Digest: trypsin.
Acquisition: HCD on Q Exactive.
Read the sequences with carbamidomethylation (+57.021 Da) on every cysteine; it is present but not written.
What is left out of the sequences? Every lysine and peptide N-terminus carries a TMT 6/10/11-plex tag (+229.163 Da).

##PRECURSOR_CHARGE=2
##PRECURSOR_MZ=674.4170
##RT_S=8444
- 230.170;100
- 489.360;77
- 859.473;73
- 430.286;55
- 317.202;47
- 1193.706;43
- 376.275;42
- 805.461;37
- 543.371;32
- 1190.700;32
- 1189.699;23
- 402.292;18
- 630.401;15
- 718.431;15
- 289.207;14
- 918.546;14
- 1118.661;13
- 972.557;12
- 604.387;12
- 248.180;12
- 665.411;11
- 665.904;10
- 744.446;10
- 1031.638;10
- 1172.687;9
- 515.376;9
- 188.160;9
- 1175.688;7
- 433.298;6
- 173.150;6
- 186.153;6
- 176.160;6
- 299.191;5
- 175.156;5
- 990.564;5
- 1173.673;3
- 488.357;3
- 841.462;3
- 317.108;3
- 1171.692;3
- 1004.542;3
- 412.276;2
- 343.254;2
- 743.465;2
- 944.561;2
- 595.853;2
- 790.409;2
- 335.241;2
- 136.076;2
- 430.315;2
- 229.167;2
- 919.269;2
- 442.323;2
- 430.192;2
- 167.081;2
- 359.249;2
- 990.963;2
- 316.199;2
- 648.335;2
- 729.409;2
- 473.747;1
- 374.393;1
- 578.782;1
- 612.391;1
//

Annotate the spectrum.
y1+: 376.28
y2+: 489.36
y3+: 604.39
y4+: 718.43
y5+: 805.46
y6+: 918.55
y7+: 1031.64
b1+: 317.20
b2+: 430.29
b3+: 543.37
b4+: 630.40
b5+: 744.45
b6+: 859.47
b7+: 972.56
y1-NH3+: 359.25
b2-H2O+: 412.28
b4-H2O+: 612.39
b6-H2O+: 841.46
a1+: 289.21
a2+: 402.29
a3+: 515.38
a7+: 944.56
prec-H2O++: 665.41
prec-NH3++: 665.90
int SND: 317.11
int LSND: 430.19
whole tag: 230.17

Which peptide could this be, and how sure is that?
SLLSNDLK (0.99)

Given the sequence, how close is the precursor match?
Error +1.4 ppm vs. calculated m/z 674.4160.

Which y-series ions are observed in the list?
y1, y2, y3, y4, y5, y6 and y7.

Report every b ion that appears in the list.
b1, b2, b3, b4, b5, b6 and b7.

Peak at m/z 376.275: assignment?
m/z 376.275, ion y1+, the last residue (K), charge 1+.